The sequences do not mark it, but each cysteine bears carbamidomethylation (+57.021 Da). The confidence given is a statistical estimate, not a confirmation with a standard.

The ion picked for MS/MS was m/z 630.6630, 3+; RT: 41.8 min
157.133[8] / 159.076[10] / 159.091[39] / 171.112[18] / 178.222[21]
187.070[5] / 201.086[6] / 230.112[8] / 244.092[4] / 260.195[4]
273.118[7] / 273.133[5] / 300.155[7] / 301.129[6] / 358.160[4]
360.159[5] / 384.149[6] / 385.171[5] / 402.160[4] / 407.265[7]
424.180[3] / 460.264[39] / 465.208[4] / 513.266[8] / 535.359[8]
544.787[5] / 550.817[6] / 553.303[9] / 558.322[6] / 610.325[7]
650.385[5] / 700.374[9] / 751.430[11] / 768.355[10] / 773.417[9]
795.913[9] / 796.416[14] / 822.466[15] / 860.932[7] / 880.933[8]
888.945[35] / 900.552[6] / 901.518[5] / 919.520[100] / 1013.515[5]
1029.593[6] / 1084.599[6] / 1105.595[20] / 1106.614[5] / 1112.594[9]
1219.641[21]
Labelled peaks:
  260.195 y2
  407.265 y3
  535.359 y4
  650.385 y5
  751.430 y6
  822.466 y7
  919.520 y8
  460.264 y8++
  1105.595 y9
  553.303 y9++
  1219.641 y10
  610.325 y10++
  795.913 y14++
  888.945 y16++
  171.112 b2
  300.155 b3
  901.518 y8-H2O
  544.787 y9-NH3++
  768.355 b8-NH3
  159.076 int GE-CO
  187.070 int GE
  244.092 int GEG
  273.118 int GNT
  273.133 int NW-CO
  301.129 int NW
  385.171 int PATD
  402.160 int EGNT
  513.266 int PATDK
  159.091 immonium W
  796.416 y14++ isotope
Call: LGEGNTVNWPATDKFIK (near certain, 99%)
Mods: none
Mass error: -0.6 ppm
Matched intensity: 75%
Cleavages seen: 12 of 16
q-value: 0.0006
Measured neutral mass: 1888.967 Da

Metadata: The sample was digested using trypsin. Spectra were recorded on Orbitrap Fusion Lumos using HCD fragmentation.